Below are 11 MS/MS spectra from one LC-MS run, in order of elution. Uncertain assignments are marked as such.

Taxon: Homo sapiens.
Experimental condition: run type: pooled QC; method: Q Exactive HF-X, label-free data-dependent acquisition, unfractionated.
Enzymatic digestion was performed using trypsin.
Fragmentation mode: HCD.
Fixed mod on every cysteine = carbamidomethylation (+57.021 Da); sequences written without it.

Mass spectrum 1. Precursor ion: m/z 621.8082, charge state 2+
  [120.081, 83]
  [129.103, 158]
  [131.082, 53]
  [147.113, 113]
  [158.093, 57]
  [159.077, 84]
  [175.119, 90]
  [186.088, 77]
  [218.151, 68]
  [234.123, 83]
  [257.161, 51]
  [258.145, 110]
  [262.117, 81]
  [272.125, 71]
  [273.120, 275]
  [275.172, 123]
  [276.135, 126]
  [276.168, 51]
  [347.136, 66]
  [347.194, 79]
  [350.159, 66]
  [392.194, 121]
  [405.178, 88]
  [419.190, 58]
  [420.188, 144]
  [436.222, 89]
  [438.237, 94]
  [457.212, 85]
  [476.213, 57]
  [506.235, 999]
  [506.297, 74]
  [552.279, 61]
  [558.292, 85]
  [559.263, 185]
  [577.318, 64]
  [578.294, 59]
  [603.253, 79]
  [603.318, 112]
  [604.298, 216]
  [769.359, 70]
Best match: STTALHQENNK 0.90
Peak assignments:
  [120.081, 83] <?>
  [129.103, 158] <y_1-H2O>
  [131.082, 53] <?>
  [147.113, 113] <y_1>
  [158.093, 57] <?>
  [159.077, 84] <?>
  [175.119, 90] <?>
  [186.088, 77] <?>
  [218.151, 68] <?>
  [234.123, 83] <?>
  [257.161, 51] <?>
  [258.145, 110] <?>
  [262.117, 81] <?>
  [272.125, 71] <b_3-H2O>
  [273.120, 275] <?>
  [275.172, 123] <?>
  [276.135, 126] <?>
  [276.168, 51] <?>
  [347.136, 66] <?>
  [347.194, 79] <?>
  [350.159, 66] <?>
  [392.194, 121] <?>
  [405.178, 88] <?>
  [419.190, 58] <?>
  [420.188, 144] <?>
  [436.222, 89] <?>
  [438.237, 94] <?>
  [457.212, 85] <?>
  [476.213, 57] <?>
  [506.235, 999] <?>
  [506.297, 74] <?>
  [552.279, 61] <?>
  [558.292, 85] <?>
  [559.263, 185] <?>
  [577.318, 64] <?>
  [578.294, 59] <y_10(2+)>
  [603.253, 79] <?>
  [603.318, 112] <?>
  [604.298, 216] <?>
  [769.359, 70] <y_6>

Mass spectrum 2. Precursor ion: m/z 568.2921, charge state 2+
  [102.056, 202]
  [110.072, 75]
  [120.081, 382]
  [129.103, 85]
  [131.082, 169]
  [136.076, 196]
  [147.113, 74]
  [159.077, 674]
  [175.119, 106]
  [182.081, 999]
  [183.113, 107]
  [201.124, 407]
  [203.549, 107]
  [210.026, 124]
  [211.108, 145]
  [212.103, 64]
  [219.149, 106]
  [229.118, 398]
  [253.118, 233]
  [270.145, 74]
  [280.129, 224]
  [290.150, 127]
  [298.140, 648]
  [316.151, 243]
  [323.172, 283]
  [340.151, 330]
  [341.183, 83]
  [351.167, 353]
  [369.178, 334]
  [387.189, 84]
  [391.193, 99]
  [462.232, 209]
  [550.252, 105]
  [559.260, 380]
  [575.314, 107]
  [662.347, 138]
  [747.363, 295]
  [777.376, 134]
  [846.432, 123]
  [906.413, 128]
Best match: AAFVSEQQQK 0.90
Peak assignments:
  [102.056, 202] <Imm-E>
  [110.072, 75] <?>
  [120.081, 382] <Imm-F>
  [129.103, 85] <y_1-H2O>
  [131.082, 169] <?>
  [136.076, 196] <?>
  [147.113, 74] <y_1>
  [159.077, 674] <?>
  [175.119, 106] <?>
  [182.081, 999] <?>
  [183.113, 107] <?>
  [201.124, 407] <?>
  [203.549, 107] <?>
  [210.026, 124] <?>
  [211.108, 145] <?>
  [212.103, 64] <?>
  [219.149, 106] <?>
  [229.118, 398] <?>
  [253.118, 233] <?>
  [270.145, 74] <?>
  [280.129, 224] <?>
  [290.150, 127] <b_3>
  [298.140, 648] <?>
  [316.151, 243] <?>
  [323.172, 283] <?>
  [340.151, 330] <?>
  [341.183, 83] <?>
  [351.167, 353] <?>
  [369.178, 334] <?>
  [387.189, 84] <?>
  [391.193, 99] <?>
  [462.232, 209] <?>
  [550.252, 105] <?>
  [559.260, 380] <?>
  [575.314, 107] <?>
  [662.347, 138] <?>
  [747.363, 295] <y_6>
  [777.376, 134] <?>
  [846.432, 123] <y_7>
  [906.413, 128] <?>

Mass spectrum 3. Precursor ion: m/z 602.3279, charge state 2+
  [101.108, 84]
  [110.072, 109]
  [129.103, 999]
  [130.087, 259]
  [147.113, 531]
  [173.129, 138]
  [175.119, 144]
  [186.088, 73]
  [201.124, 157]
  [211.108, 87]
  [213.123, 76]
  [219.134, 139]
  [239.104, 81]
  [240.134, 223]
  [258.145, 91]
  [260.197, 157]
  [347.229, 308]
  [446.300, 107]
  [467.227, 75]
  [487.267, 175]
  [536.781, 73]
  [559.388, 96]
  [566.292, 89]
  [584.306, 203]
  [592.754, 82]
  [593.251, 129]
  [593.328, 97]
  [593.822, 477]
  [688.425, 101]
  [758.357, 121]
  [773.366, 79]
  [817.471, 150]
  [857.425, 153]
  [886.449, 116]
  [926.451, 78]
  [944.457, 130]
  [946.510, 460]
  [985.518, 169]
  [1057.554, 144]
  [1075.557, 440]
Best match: KEEEELVSLK 0.99
Peak assignments:
  [101.108, 84] <a_1>
  [110.072, 109] <?>
  [129.103, 999] <y_1-H2O>
  [130.087, 259] <y_1-NH3>
  [147.113, 531] <y_1>
  [173.129, 138] <int SL-CO>
  [175.119, 144] <?>
  [186.088, 73] <?>
  [201.124, 157] <int SL>
  [211.108, 87] <?>
  [213.123, 76] <?>
  [219.134, 139] <?>
  [239.104, 81] <?>
  [240.134, 223] <b_2-H2O>
  [258.145, 91] <b_2>
  [260.197, 157] <y_2>
  [347.229, 308] <y_3>
  [446.300, 107] <y_4>
  [467.227, 75] <?>
  [487.267, 175] <?>
  [536.781, 73] <?>
  [559.388, 96] <y_5>
  [566.292, 89] <?>
  [584.306, 203] <?>
  [592.754, 82] <?>
  [593.251, 129] <?>
  [593.328, 97] <precursor-H2O(2+)>
  [593.822, 477] <precursor-NH3(2+)>
  [688.425, 101] <y_6>
  [758.357, 121] <b_6>
  [773.366, 79] <?>
  [817.471, 150] <y_7>
  [857.425, 153] <b_7>
  [886.449, 116] <?>
  [926.451, 78] <b_8-H2O>
  [944.457, 130] <b_8>
  [946.510, 460] <y_8>
  [985.518, 169] <?>
  [1057.554, 144] <b_9>
  [1075.557, 440] <y_9>

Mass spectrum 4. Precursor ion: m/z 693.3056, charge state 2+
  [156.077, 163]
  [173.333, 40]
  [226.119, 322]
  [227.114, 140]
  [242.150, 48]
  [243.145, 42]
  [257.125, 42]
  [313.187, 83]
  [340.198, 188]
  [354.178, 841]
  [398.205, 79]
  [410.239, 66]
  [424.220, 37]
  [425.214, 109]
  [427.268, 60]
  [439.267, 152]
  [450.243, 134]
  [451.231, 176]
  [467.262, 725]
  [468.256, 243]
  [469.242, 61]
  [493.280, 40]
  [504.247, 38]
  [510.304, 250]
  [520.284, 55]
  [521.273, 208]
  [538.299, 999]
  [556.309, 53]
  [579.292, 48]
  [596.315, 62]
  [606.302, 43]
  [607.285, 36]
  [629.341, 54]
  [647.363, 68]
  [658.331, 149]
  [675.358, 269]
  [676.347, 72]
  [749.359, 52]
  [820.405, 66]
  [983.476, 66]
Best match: DTGEYACVTGGQK 0.90
Peak assignments:
  [156.077, 163] <?>
  [173.333, 40] <?>
  [226.119, 322] <?>
  [227.114, 140] <?>
  [242.150, 48] <?>
  [243.145, 42] <?>
  [257.125, 42] <?>
  [313.187, 83] <?>
  [340.198, 188] <?>
  [354.178, 841] <?>
  [398.205, 79] <?>
  [410.239, 66] <?>
  [424.220, 37] <?>
  [425.214, 109] <?>
  [427.268, 60] <?>
  [439.267, 152] <?>
  [450.243, 134] <?>
  [451.231, 176] <?>
  [467.262, 725] <?>
  [468.256, 243] <?>
  [469.242, 61] <?>
  [493.280, 40] <?>
  [504.247, 38] <?>
  [510.304, 250] <?>
  [520.284, 55] <?>
  [521.273, 208] <?>
  [538.299, 999] <?>
  [556.309, 53] <?>
  [579.292, 48] <?>
  [596.315, 62] <?>
  [606.302, 43] <?>
  [607.285, 36] <?>
  [629.341, 54] <?>
  [647.363, 68] <?>
  [658.331, 149] <?>
  [675.358, 269] <?>
  [676.347, 72] <?>
  [749.359, 52] <y_7>
  [820.405, 66] <y_8>
  [983.476, 66] <y_9>

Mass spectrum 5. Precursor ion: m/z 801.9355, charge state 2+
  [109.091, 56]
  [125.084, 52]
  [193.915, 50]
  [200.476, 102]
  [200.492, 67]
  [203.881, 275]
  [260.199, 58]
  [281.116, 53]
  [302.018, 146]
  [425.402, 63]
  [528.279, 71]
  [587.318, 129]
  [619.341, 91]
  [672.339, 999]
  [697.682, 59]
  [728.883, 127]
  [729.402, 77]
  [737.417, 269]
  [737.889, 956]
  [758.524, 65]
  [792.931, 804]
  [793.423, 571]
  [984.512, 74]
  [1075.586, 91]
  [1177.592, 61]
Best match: ERLEAQTRPFDLK 0.90
Peak assignments:
  [109.091, 56] <?>
  [125.084, 52] <?>
  [193.915, 50] <?>
  [200.476, 102] <?>
  [200.492, 67] <?>
  [203.881, 275] <?>
  [260.199, 58] <y_2>
  [281.116, 53] <?>
  [302.018, 146] <?>
  [425.402, 63] <?>
  [528.279, 71] <b_4>
  [587.318, 129] <?>
  [619.341, 91] <y_5>
  [672.339, 999] <b_11(2+)>
  [697.682, 59] <?>
  [728.883, 127] <b_12(2+)>
  [729.402, 77] <?>
  [737.417, 269] <y_12(2+)>
  [737.889, 956] <?>
  [758.524, 65] <?>
  [792.931, 804] <precursor-H2O(2+)>
  [793.423, 571] <precursor-NH3(2+)>
  [984.512, 74] <b_8>
  [1075.586, 91] <y_9>
  [1177.592, 61] <?>

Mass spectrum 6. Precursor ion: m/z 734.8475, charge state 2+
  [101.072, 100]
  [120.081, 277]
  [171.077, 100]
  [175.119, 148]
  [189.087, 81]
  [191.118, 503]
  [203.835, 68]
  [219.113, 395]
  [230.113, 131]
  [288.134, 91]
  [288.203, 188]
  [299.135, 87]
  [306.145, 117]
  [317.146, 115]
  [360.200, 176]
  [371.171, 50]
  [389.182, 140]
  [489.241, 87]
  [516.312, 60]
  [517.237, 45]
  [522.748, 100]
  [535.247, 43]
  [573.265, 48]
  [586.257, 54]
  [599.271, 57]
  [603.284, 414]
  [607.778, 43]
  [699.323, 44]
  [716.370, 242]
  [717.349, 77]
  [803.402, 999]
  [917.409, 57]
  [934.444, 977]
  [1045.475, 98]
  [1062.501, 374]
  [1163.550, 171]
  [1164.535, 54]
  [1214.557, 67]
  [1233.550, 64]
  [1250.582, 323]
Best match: AFSTQMSINEGQR 0.99
Peak assignments:
  [101.072, 100] <Imm-Q>
  [120.081, 277] <Imm-F>
  [171.077, 100] <int ST-H2O>
  [175.119, 148] <y_1>
  [189.087, 81] <int ST>
  [191.118, 503] <a_2>
  [203.835, 68] <?>
  [219.113, 395] <b_2>
  [230.113, 131] <int TQ>
  [288.134, 91] <b_3-H2O>
  [288.203, 188] <?>
  [299.135, 87] <int STQ-H2O>
  [306.145, 117] <b_3>
  [317.146, 115] <int STQ>
  [360.200, 176] <y_3>
  [371.171, 50] <?>
  [389.182, 140] <b_4-H2O>
  [489.241, 87] <y_4>
  [516.312, 60] <?>
  [517.237, 45] <b_5-H2O>
  [522.748, 100] <y_9-H2O(2+)>
  [535.247, 43] <b_5>
  [573.265, 48] <?>
  [586.257, 54] <y_5-NH3>
  [599.271, 57] <?>
  [603.284, 414] <y_5>
  [607.778, 43] <?>
  [699.323, 44] <y_12(2+)>
  [716.370, 242] <y_6>
  [717.349, 77] <?>
  [803.402, 999] <y_7>
  [917.409, 57] <y_8-NH3>
  [934.444, 977] <y_8>
  [1045.475, 98] <y_9-NH3>
  [1062.501, 374] <y_9>
  [1163.550, 171] <y_10>
  [1164.535, 54] <?>
  [1214.557, 67] <?>
  [1233.550, 64] <y_11-NH3>
  [1250.582, 323] <y_11>

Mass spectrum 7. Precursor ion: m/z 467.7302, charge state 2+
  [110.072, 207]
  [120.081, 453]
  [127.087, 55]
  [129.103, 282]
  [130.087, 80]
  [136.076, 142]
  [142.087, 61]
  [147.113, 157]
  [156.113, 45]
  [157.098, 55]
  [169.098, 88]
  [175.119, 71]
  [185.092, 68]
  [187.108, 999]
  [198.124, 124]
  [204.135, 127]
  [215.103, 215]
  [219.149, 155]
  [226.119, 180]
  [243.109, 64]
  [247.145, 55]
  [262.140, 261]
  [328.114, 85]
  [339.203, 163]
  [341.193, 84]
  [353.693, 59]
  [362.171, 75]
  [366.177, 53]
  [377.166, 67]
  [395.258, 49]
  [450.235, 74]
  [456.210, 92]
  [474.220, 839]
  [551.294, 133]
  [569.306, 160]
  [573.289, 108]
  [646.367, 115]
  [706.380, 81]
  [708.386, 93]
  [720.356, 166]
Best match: DVFVPDDK 0.99
Peak assignments:
  [110.072, 207] <?>
  [120.081, 453] <Imm-F>
  [127.087, 55] <?>
  [129.103, 282] <y_1-H2O>
  [130.087, 80] <y_1-NH3>
  [136.076, 142] <?>
  [142.087, 61] <?>
  [147.113, 157] <y_1>
  [156.113, 45] <?>
  [157.098, 55] <?>
  [169.098, 88] <?>
  [175.119, 71] <?>
  [185.092, 68] <?>
  [187.108, 999] <a_2>
  [198.124, 124] <?>
  [204.135, 127] <?>
  [215.103, 215] <b_2>
  [219.149, 155] <int VF-CO>
  [226.119, 180] <?>
  [243.109, 64] <?>
  [247.145, 55] <int VF>
  [262.140, 261] <y_2>
  [328.114, 85] <int PDD>
  [339.203, 163] <?>
  [341.193, 84] <?>
  [353.693, 59] <?>
  [362.171, 75] <b_3>
  [366.177, 53] <?>
  [377.166, 67] <y_3>
  [395.258, 49] <?>
  [450.235, 74] <?>
  [456.210, 92] <y_4-H2O>
  [474.220, 839] <y_4>
  [551.294, 133] <?>
  [569.306, 160] <?>
  [573.289, 108] <y_5>
  [646.367, 115] <?>
  [706.380, 81] <?>
  [708.386, 93] <?>
  [720.356, 166] <y_6>

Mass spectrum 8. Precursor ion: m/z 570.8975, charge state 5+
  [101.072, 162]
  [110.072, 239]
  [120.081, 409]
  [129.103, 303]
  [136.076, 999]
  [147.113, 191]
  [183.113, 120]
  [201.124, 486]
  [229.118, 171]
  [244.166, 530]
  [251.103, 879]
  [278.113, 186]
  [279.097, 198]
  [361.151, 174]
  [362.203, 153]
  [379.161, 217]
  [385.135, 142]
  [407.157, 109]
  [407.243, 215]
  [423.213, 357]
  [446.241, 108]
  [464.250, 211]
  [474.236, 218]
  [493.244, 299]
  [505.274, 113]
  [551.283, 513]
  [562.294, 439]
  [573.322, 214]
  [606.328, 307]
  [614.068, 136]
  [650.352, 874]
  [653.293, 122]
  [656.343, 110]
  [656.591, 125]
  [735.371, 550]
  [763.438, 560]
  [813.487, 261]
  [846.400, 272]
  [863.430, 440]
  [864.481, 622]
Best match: DLAVHQTGHNSGVIHSGIYYKPESLK 0.60
Peak assignments:
  [101.072, 162] <Imm-Q>
  [110.072, 239] <Imm-H>
  [120.081, 409] <?>
  [129.103, 303] <y_1-H2O>
  [136.076, 999] <Imm-Y>
  [147.113, 191] <y_1>
  [183.113, 120] <?>
  [201.124, 486] <a_2>
  [229.118, 171] <b_2>
  [244.166, 530] <?>
  [251.103, 879] <?>
  [278.113, 186] <?>
  [279.097, 198] <?>
  [361.151, 174] <?>
  [362.203, 153] <?>
  [379.161, 217] <?>
  [385.135, 142] <?>
  [407.157, 109] <?>
  [407.243, 215] <int GVIH>
  [423.213, 357] <?>
  [446.241, 108] <?>
  [464.250, 211] <?>
  [474.236, 218] <?>
  [493.244, 299] <?>
  [505.274, 113] <y_8-H2O(2+)>
  [551.283, 513] <?>
  [562.294, 439] <?>
  [573.322, 214] <y_5>
  [606.328, 307] <?>
  [614.068, 136] <?>
  [650.352, 874] <?>
  [653.293, 122] <?>
  [656.343, 110] <?>
  [656.591, 125] <?>
  [735.371, 550] <?>
  [763.438, 560] <?>
  [813.487, 261] <?>
  [846.400, 272] <?>
  [863.430, 440] <?>
  [864.481, 622] <y_7>
Probably mixed in: GGYTLVSGYPK, 2+, precursor 571.30. Ions: 244.166 (y_2), 278.113 (b_3), 379.161 (b_4), 464.250 (y_4), 551.283 (y_5), 650.352 (y_6), 735.371 (b_8), 763.438 (y_7)

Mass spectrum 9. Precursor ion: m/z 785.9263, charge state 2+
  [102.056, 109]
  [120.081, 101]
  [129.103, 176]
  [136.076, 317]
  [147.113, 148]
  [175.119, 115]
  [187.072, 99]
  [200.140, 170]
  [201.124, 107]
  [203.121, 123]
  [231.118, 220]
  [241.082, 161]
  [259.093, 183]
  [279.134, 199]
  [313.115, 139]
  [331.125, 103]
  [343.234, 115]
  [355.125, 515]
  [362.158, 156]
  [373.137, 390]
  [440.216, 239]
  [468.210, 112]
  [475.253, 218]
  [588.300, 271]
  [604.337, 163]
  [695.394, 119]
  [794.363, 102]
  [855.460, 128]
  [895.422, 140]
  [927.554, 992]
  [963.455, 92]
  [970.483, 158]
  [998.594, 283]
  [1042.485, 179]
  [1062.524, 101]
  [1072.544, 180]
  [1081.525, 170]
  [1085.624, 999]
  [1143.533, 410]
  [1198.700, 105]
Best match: EENISAPLISSSPVK 0.90
Peak assignments:
  [102.056, 109] <a_1>
  [120.081, 101] <?>
  [129.103, 176] <y_1-H2O>
  [136.076, 317] <?>
  [147.113, 148] <y_1>
  [175.119, 115] <?>
  [187.072, 99] <?>
  [200.140, 170] <?>
  [201.124, 107] <int IS>
  [203.121, 123] <?>
  [231.118, 220] <?>
  [241.082, 161] <b_2-H2O>
  [259.093, 183] <b_2>
  [279.134, 199] <?>
  [313.115, 139] <?>
  [331.125, 103] <?>
  [343.234, 115] <y_3>
  [355.125, 515] <b_3-H2O>
  [362.158, 156] <?>
  [373.137, 390] <b_3>
  [440.216, 239] <?>
  [468.210, 112] <b_4-H2O>
  [475.253, 218] <?>
  [588.300, 271] <?>
  [604.337, 163] <y_6>
  [695.394, 119] <?>
  [794.363, 102] <?>
  [855.460, 128] <?>
  [895.422, 140] <?>
  [927.554, 992] <y_9>
  [963.455, 92] <?>
  [970.483, 158] <?>
  [998.594, 283] <y_10>
  [1042.485, 179] <?>
  [1062.524, 101] <?>
  [1072.544, 180] <?>
  [1081.525, 170] <?>
  [1085.624, 999] <y_11>
  [1143.533, 410] <?>
  [1198.700, 105] <y_12>

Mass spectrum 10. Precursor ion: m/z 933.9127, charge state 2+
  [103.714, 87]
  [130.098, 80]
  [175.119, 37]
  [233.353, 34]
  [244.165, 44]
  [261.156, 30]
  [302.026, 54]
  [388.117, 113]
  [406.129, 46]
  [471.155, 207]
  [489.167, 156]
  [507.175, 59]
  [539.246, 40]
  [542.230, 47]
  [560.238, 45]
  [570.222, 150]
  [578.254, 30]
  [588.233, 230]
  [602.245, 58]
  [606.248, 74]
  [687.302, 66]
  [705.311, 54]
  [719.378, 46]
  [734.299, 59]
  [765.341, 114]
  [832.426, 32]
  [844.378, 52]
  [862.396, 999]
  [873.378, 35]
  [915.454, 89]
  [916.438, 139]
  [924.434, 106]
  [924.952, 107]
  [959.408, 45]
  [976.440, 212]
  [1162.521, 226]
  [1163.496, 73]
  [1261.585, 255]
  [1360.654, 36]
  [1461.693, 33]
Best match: EEM[+15.9949]TVVWNPPEYDGGK 0.99
Peak assignments:
  [103.714, 87] <?>
  [130.098, 80] <?>
  [175.119, 37] <?>
  [233.353, 34] <?>
  [244.165, 44] <?>
  [261.156, 30] <y_3>
  [302.026, 54] <?>
  [388.117, 113] <b_3-H2O>
  [406.129, 46] <b_3>
  [471.155, 207] <?>
  [489.167, 156] <b_4-H2O>
  [507.175, 59] <b_4>
  [539.246, 40] <y_5>
  [542.230, 47] <?>
  [560.238, 45] <?>
  [570.222, 150] <?>
  [578.254, 30] <?>
  [588.233, 230] <b_5-H2O>
  [602.245, 58] <int PPEYD>
  [606.248, 74] <b_5>
  [687.302, 66] <b_6-H2O>
  [705.311, 54] <b_6>
  [719.378, 46] <?>
  [734.299, 59] <?>
  [765.341, 114] <y_7>
  [832.426, 32] <?>
  [844.378, 52] <y_8-H2O>
  [862.396, 999] <y_8>
  [873.378, 35] <b_7-H2O>
  [915.454, 89] <?>
  [916.438, 139] <?>
  [924.434, 106] <?>
  [924.952, 107] <?>
  [959.408, 45] <y_9-NH3>
  [976.440, 212] <y_9>
  [1162.521, 226] <y_10>
  [1163.496, 73] <?>
  [1261.585, 255] <y_11>
  [1360.654, 36] <y_12>
  [1461.693, 33] <y_13>

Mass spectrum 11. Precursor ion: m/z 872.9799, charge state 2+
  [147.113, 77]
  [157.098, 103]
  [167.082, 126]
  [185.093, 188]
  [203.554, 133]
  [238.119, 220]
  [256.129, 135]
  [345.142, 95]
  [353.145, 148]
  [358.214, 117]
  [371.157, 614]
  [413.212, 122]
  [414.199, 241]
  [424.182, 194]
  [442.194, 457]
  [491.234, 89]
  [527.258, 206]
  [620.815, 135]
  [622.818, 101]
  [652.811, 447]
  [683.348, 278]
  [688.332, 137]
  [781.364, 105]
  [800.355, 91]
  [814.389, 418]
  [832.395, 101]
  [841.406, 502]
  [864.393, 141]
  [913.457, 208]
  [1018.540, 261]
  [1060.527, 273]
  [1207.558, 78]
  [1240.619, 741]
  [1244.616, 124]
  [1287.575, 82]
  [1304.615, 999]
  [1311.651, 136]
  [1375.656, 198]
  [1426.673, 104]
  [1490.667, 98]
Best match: LPFLQQPSETVVTSAK 0.60
Peak assignments:
  [147.113, 77] <y_1>
  [157.098, 103] <?>
  [167.082, 126] <?>
  [185.093, 188] <?>
  [203.554, 133] <?>
  [238.119, 220] <?>
  [256.129, 135] <?>
  [345.142, 95] <?>
  [353.145, 148] <?>
  [358.214, 117] <b_3>
  [371.157, 614] <?>
  [413.212, 122] <?>
  [414.199, 241] <?>
  [424.182, 194] <?>
  [442.194, 457] <?>
  [491.234, 89] <?>
  [527.258, 206] <?>
  [620.815, 135] <?>
  [622.818, 101] <?>
  [652.811, 447] <?>
  [683.348, 278] <?>
  [688.332, 137] <?>
  [781.364, 105] <?>
  [800.355, 91] <?>
  [814.389, 418] <?>
  [832.395, 101] <?>
  [841.406, 502] <?>
  [864.393, 141] <?>
  [913.457, 208] <?>
  [1018.540, 261] <y_10>
  [1060.527, 273] <?>
  [1207.558, 78] <?>
  [1240.619, 741] <?>
  [1244.616, 124] <?>
  [1287.575, 82] <?>
  [1304.615, 999] <?>
  [1311.651, 136] <?>
  [1375.656, 198] <?>
  [1426.673, 104] <?>
  [1490.667, 98] <?>